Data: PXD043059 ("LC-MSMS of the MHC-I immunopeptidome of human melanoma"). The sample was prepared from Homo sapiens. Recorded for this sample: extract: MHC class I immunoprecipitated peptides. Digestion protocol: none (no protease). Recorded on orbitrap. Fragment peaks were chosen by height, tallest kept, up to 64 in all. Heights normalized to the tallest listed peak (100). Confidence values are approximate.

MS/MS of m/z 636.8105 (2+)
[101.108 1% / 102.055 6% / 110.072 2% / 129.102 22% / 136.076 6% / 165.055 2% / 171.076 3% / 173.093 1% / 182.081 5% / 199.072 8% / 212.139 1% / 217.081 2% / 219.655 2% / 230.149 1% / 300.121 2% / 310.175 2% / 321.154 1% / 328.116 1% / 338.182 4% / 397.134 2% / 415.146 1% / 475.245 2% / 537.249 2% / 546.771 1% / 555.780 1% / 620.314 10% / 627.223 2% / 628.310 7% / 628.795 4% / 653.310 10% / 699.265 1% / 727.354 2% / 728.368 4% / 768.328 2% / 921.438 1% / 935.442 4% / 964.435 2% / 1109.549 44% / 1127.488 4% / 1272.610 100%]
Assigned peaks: none
Putative IDs: none found
Observed mass: 1271.606 Da